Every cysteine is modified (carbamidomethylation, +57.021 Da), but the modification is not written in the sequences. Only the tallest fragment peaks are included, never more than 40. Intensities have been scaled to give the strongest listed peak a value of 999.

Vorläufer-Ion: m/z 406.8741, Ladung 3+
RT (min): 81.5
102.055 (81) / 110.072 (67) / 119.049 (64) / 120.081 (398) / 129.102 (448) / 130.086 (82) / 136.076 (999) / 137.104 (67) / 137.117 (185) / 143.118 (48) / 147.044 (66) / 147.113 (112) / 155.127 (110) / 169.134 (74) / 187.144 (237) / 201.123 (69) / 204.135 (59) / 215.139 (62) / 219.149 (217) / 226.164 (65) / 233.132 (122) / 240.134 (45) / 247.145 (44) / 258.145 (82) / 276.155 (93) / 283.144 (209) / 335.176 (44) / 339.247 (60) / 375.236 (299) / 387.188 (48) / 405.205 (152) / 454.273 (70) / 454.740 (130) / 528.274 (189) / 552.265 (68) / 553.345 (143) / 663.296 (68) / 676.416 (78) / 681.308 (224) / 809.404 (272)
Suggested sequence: YFVKEFEEK
Reliability: 0.99
Modifications: none
Molecular formula: C59H83N11O17
Error: +3.0 ppm
Share of listed intensity explained: 68%
Bond coverage: 7 of 8
Measured neutral mass: 1217.600 Da
Stretches of unproven order: F6-E7
Annotated peaks:
immonium E 102.055
immonium F 120.081
y1-H2O 129.102
y1-NH3 130.086
immonium Y 136.076
y1 147.113
FV-CO internal 219.149
FV internal 247.145
y2-H2O 258.145
y2 276.155
a2 283.144
FVK internal 375.236
y3-H2O 387.188
y7++ 454.740
y8++ 528.274
y4 552.265
y5-H2O 663.296
y5 681.308
y6 809.404

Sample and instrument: Sample origin: Homo sapiens. Sample details: material: FFPE prostate tissue; extract: whole cell protein extract; method: super-SILAC spike-in, SAX fractionation, Q Exactive. Enzymatic digestion was performed using trypsin. The fragments were produced by HCD.